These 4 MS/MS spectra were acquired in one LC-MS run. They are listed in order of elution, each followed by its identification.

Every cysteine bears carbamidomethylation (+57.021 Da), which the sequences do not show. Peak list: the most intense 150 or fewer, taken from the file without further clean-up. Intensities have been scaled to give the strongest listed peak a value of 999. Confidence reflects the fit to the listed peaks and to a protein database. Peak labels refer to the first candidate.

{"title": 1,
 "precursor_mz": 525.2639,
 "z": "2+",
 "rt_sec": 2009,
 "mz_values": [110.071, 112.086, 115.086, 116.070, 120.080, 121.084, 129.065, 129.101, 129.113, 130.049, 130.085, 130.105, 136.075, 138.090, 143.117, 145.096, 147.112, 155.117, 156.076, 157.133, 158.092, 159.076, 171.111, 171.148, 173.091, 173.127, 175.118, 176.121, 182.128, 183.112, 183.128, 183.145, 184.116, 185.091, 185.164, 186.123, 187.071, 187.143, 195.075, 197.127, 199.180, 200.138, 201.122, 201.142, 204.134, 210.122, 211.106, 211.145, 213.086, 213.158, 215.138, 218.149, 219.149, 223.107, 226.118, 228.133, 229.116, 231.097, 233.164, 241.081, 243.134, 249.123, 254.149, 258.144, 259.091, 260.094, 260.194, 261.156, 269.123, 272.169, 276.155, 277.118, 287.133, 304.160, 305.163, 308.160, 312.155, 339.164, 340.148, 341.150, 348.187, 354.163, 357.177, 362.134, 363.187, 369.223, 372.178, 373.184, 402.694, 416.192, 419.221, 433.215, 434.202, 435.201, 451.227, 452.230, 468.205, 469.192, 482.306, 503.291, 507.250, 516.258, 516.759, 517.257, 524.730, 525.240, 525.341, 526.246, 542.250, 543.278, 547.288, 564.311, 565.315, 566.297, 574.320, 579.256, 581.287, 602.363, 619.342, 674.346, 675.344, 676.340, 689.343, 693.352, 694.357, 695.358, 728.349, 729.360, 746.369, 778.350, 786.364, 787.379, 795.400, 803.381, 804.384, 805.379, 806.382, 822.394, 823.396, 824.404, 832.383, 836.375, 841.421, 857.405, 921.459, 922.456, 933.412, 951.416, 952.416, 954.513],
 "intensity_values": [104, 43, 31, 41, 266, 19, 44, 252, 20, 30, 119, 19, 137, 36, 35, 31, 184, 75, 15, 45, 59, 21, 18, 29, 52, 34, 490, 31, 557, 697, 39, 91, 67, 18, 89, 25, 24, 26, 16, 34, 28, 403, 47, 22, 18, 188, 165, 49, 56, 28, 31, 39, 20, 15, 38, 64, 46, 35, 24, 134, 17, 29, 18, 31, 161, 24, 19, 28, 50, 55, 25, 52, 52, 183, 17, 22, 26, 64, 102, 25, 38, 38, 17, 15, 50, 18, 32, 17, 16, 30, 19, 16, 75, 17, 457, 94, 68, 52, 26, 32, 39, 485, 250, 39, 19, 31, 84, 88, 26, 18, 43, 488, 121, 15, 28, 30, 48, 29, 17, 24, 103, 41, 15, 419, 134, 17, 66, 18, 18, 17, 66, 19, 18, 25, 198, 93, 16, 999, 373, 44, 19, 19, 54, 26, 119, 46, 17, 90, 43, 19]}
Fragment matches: 175.118 = y(1); 304.160 = y(2); 451.227 = y(3); 564.311 = y(4); 693.352 = y(5); 822.394 = y(6); 921.459 = y(7); 228.133 = b(2); 357.177 = b(3); 746.369 = b(6); 158.092 = y(1)-17; 287.133 = y(2)-17; 433.215 = y(3)-18; 434.202 = y(3)-17; 547.288 = y(4)-17; 675.344 = y(5)-18; 804.384 = y(6)-18; 402.694 = y(6)-18(2+); 210.122 = b(2)-18; 211.106 = b(2)-17; 339.164 = b(3)-18; 340.148 = b(3)-17; 468.205 = b(4)-18; 469.192 = b(4)-17; 581.287 = b(5)-18; 857.405 = b(7)-18; 200.138 = a(2); 516.258 = precursor-18(2+); 201.122 = internal VE-28; 215.138 = internal EL-28; 229.116 = internal VE; 231.097 = internal EE-28; 233.164 = internal LF-28; 241.081 = internal EE-18; 243.134 = internal EL; 249.123 = internal FE-28; 259.091 = internal EE; 261.156 = internal LF; 277.118 = internal FE; 112.086 = imm(R-17); 120.080 = imm(F); 129.113 = imm(R); 121.084 = imm(F) iso1; 176.121 = y(1) iso1; 201.142 = a(2) iso1; 260.094 = internal EE iso1; 305.163 = y(2) iso1; 341.150 = b(3)-17 iso1; 435.201 = y(3)-17 iso1; 452.230 = y(3) iso1; 516.759 = precursor-18(2+) iso1; 517.257 = precursor-18(2+) iso2; 565.315 = y(4) iso1; 694.357 = y(5) iso1; 695.358 = y(5) iso2; 823.396 = y(6) iso1; 824.404 = y(6) iso2; 922.456 = y(7) iso1
Ranking:
1. QVEELFER: 99%

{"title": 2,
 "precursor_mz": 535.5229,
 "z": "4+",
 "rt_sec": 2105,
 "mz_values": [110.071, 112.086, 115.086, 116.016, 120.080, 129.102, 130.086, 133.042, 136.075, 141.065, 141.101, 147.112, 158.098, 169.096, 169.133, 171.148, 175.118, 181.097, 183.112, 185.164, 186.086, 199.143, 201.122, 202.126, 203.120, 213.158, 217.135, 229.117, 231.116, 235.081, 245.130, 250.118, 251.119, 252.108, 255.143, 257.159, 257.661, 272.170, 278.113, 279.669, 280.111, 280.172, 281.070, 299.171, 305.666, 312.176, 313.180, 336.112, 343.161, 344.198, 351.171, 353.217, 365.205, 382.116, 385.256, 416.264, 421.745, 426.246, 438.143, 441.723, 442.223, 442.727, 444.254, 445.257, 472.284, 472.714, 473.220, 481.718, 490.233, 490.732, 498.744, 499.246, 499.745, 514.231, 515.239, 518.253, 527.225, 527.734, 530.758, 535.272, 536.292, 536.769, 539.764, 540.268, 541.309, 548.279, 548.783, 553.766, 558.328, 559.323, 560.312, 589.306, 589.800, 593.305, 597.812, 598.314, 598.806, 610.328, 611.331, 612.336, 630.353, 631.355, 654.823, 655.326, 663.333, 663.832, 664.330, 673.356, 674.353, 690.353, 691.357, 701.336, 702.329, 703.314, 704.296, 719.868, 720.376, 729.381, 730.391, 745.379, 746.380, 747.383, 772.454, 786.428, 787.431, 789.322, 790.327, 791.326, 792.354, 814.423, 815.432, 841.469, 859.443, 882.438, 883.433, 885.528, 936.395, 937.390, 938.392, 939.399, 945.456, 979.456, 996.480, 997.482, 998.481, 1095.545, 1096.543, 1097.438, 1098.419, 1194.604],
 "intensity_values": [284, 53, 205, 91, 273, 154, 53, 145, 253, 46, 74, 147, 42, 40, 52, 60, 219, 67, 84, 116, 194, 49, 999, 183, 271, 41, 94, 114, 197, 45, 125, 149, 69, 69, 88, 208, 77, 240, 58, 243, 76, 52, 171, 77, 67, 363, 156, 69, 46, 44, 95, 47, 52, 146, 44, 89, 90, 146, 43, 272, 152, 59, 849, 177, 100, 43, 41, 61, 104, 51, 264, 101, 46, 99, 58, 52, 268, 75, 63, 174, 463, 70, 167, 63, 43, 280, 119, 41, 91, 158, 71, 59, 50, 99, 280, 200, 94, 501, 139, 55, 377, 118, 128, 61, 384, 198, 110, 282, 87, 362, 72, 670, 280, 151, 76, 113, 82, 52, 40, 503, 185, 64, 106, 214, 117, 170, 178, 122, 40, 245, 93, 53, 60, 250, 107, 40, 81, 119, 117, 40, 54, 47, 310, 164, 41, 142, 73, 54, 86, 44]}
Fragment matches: 175.118 = y(1); 272.170 = y(2); 385.256 = y(3); 472.284 = y(4); 559.323 = y(5); 630.353 = y(6); 745.379 = y(7); 882.438 = y(8); 441.723 = y(8)(2+); 996.480 = y(9); 498.744 = y(9)(2+); 1095.545 = y(10); 548.279 = y(10)(2+); 1194.604 = y(11); 597.812 = y(11)(2+); 663.333 = y(12)(2+); 719.868 = y(13)(2+); 444.254 = b(4); 541.309 = b(5); 701.336 = b(6); 351.171 = b(6)(2+); 814.423 = b(7); 945.456 = b(8); 255.143 = y(2)-17; 979.456 = y(9)-17; 490.233 = y(9)-17(2+); 539.764 = y(10)-17(2+); 654.823 = y(12)-17(2+); 426.246 = b(4)-18; 786.428 = a(7); 171.148 = internal VV-28; 183.112 = internal LS-18; 199.143 = internal VV; 201.122 = internal LS; 203.120 = internal MV-28; 217.135 = internal IM-28; 231.116 = internal MV; 245.130 = internal IM; 252.108 = internal NH; 344.198 = internal IMV; 110.071 = imm(H); 112.086 = imm(R-17); 133.042 = imm(C(cam)); 202.126 = internal LS iso1; 442.223 = y(8)(2+) iso1; 442.727 = y(8)(2+) iso2; 445.257 = b(4) iso1; 490.732 = y(9)-17(2+) iso1; 499.246 = y(9)(2+) iso1; 499.745 = y(9)(2+) iso2; 540.268 = y(10)-17(2+) iso1; 548.783 = y(10)(2+) iso1; 598.314 = y(11)(2+) iso1; 631.355 = y(6) iso1; 655.326 = y(12)-17(2+) iso1; 663.832 = y(12)(2+) iso1; 664.330 = y(12)(2+) iso2; 746.380 = y(7) iso1; 747.383 = y(7) iso2; 787.431 = a(7) iso1; 815.432 = b(7) iso1; 997.482 = y(9) iso1; 998.481 = y(9) iso2; 1096.543 = y(10) iso1
Ranking:
1. RLSSPCIMVVNHDASSIPR: 99%

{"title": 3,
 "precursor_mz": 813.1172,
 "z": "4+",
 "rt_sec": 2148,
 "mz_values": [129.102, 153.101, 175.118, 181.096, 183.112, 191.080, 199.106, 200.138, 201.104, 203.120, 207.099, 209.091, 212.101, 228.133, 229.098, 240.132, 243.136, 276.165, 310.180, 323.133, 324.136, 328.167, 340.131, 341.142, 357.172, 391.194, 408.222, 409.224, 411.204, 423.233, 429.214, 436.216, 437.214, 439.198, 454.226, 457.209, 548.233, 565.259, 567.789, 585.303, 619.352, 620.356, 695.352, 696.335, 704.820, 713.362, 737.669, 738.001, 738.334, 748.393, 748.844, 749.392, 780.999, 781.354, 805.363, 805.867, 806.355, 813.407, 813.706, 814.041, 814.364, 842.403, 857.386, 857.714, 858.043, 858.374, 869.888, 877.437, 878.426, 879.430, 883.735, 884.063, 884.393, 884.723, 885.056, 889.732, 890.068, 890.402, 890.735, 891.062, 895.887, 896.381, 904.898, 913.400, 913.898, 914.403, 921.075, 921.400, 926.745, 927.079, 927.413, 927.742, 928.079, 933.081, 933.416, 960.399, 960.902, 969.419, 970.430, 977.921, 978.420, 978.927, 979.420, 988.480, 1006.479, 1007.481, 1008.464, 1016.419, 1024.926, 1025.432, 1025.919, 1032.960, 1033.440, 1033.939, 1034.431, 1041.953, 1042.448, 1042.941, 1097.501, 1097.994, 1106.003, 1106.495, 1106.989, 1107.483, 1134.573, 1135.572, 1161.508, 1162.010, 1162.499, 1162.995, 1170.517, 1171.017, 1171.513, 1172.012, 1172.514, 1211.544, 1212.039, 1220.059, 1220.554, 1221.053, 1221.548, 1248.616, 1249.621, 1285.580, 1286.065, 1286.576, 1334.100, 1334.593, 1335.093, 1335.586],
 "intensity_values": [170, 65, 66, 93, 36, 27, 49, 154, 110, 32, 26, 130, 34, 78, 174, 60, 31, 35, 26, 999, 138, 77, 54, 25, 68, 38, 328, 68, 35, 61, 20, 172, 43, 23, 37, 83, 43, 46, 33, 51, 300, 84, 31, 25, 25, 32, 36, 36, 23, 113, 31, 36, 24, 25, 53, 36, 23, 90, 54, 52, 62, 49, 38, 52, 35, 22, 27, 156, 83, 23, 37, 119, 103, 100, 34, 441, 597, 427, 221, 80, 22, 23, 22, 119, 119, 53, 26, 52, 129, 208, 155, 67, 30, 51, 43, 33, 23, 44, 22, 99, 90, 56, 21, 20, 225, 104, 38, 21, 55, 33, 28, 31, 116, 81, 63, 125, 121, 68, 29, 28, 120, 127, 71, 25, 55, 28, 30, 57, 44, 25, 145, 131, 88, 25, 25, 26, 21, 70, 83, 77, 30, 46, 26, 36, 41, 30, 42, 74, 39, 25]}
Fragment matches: 175.118 = y(1); 276.165 = y(2); 423.233 = y(3); 619.352 = y(5); 310.180 = y(5)(2+); 748.393 = y(6); 877.437 = y(7); 1006.479 = y(8); 1134.573 = y(9); 567.789 = y(9)(2+); 1248.616 = y(10); 704.820 = y(11)(2+); 805.363 = y(13)(2+); 869.888 = y(14)(2+); 913.400 = y(15)(2+); 977.921 = y(16)(2+); 1041.953 = y(17)(2+); 1106.003 = y(18)(2+); 737.669 = y(18)(3+); 1170.517 = y(19)(2+); 1220.059 = y(20)(2+); 1285.580 = y(21)(2+); 857.386 = y(21)(3+); 1334.100 = y(22)(2+); 889.732 = y(22)(3+); 1008.464 = y(25)(3+); 341.142 = b(3); 454.226 = b(4); 921.400 = b(16)(2+); 1033.440 = y(17)-17(2+); 1161.508 = y(19)-18(2+); 1162.010 = y(19)-17(2+); 1211.544 = y(20)-17(2+); 209.091 = b(2)-18; 323.133 = b(3)-18; 436.216 = b(4)-18; 565.259 = b(5)-18; 199.106 = a(2); 200.138 = internal NL-28; 201.104 = internal PM-28; 212.101 = internal PN; 228.133 = internal NL; 229.098 = internal PM; 328.167 = internal PMV; 357.172 = internal NLE; 457.209 = internal EPMV; 585.303 = internal PMVEK; 713.362 = internal PMVEKQ; 324.136 = b(3)-18 iso1; 620.356 = y(5) iso1; 738.001 = y(18)(3+) iso1; 738.334 = y(18)(3+) iso2; 749.392 = y(6) iso1; 805.867 = y(13)(2+) iso1; 857.714 = y(21)(3+) iso1; 858.043 = y(21)(3+) iso2; 858.374 = y(21)(3+) iso3; 890.068 = y(22)(3+) iso1; 890.402 = y(22)(3+) iso2; 890.735 = y(22)(3+) iso3; 913.898 = y(15)(2+) iso1; 914.403 = y(15)(2+) iso2; 978.420 = y(16)(2+) iso1; 978.927 = y(16)(2+) iso2; 979.420 = y(16)(2+) iso3; 1007.481 = y(8) iso1; 1033.939 = y(17)-17(2+) iso1; 1042.448 = y(17)(2+) iso1; 1042.941 = y(17)(2+) iso2; 1106.495 = y(18)(2+) iso1; 1106.989 = y(18)(2+) iso2; 1107.483 = y(18)(2+) iso3; 1135.572 = y(9) iso1; 1171.017 = y(19)(2+) iso1; 1171.513 = y(19)(2+) iso2; 1172.012 = y(19)(2+) iso3; 1212.039 = y(20)-17(2+) iso1; 1220.554 = y(20)(2+) iso1; 1221.053 = y(20)(2+) iso2; 1221.548 = y(20)(2+) iso3; 1249.621 = y(10) iso1; 1334.593 = y(22)(2+) iso1; 1335.093 = y(22)(2+) iso2; 1335.586 = y(22)(2+) iso3
Ranking:
1. EPNLEPMVEKQESENSCNKEEEPVFTR: 99%

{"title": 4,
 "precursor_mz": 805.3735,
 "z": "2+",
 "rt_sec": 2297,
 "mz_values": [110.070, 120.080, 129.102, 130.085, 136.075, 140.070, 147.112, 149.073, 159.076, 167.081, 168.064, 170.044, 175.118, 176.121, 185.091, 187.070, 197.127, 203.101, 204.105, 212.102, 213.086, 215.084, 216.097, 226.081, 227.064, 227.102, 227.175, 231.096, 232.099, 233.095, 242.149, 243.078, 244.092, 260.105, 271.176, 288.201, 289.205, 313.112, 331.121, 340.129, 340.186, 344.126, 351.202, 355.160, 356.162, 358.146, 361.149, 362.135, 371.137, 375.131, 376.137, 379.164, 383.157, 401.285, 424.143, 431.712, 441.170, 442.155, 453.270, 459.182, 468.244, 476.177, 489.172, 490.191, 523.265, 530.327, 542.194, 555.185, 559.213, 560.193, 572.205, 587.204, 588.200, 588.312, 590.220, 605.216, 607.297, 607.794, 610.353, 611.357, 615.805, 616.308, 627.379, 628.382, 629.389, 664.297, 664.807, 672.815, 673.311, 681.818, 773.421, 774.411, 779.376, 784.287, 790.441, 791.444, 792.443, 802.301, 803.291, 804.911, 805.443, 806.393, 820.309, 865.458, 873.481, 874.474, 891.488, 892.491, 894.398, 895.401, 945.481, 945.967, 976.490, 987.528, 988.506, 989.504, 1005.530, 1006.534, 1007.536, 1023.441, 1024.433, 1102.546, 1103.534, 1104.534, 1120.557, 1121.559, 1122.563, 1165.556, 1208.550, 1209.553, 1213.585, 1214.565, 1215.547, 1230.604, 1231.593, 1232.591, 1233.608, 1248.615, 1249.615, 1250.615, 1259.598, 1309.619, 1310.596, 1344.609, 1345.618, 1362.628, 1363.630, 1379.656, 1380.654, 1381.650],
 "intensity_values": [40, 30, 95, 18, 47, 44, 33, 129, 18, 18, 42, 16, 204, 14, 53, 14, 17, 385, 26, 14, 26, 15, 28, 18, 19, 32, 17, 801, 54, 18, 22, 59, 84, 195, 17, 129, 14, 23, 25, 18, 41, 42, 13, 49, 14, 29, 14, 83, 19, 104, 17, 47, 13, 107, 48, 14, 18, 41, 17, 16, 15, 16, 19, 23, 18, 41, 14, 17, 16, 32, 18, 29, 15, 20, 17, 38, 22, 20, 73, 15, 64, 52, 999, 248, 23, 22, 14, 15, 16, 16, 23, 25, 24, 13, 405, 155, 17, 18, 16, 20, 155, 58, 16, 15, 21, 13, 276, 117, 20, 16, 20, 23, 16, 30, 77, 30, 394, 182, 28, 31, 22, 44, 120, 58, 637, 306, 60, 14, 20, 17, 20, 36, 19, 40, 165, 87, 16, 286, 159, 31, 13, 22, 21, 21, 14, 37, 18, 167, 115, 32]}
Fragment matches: 175.118 = y(1); 288.201 = y(2); 401.285 = y(3); 530.327 = y(4); 627.379 = y(5); 790.441 = y(6); 891.488 = y(7); 1005.530 = y(8); 1120.557 = y(9); 1248.615 = y(10); 1379.656 = y(11); 231.096 = b(2); 362.135 = b(3); 490.191 = b(4); 605.216 = b(5); 820.309 = b(7); 271.176 = y(2)-17; 610.353 = y(5)-17; 773.421 = y(6)-17; 873.481 = y(7)-18; 987.528 = y(8)-18; 988.506 = y(8)-17; 1102.546 = y(9)-18; 1103.534 = y(9)-17; 1230.604 = y(10)-18; 1231.593 = y(10)-17; 615.805 = y(10)-18(2+); 1362.628 = y(11)-17; 681.818 = y(11)-17(2+); 213.086 = b(2)-18; 344.126 = b(3)-18; 587.204 = b(5)-18; 802.301 = b(7)-18; 203.101 = a(2); 216.097 = internal NT; 227.102 = internal PE; 227.175 = internal IL; 244.092 = internal QD; 260.105 = internal MQ; 313.112 = internal DNT-18; 331.121 = internal DNT; 340.186 = internal PEI; 375.131 = internal MQD; 453.270 = internal PEIL; 459.182 = internal QDNT; 489.172 = internal MQDN; 136.075 = imm(Y); 176.121 = y(1) iso1; 204.105 = a(2) iso1; 232.099 = b(2) iso1; 289.205 = y(2) iso1; 376.137 = internal MQD iso1; 611.357 = y(5)-17 iso1; 616.308 = y(10)-18(2+) iso1; 628.382 = y(5) iso1; 629.389 = y(5) iso2; 791.444 = y(6) iso1; 792.443 = y(6) iso2; 892.491 = y(7) iso1; 989.504 = y(8)-17 iso1; 1006.534 = y(8) iso1; 1007.536 = y(8) iso2; 1104.534 = y(9)-17 iso1; 1121.559 = y(9) iso1; 1122.563 = y(9) iso2; 1232.591 = y(10)-17 iso1; 1249.615 = y(10) iso1; 1250.615 = y(10) iso2; 1363.630 = y(11)-17 iso1; 1380.654 = y(11) iso1; 1381.650 = y(11) iso2
Ranking:
1. TEMQDNTYPEILR: 99%

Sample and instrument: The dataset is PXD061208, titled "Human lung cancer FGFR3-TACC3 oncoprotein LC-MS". Organism of origin: Homo sapiens. Digestion: trypsin. Which instrument and fragmentation? Orbitrap Exploris 480 and HCD.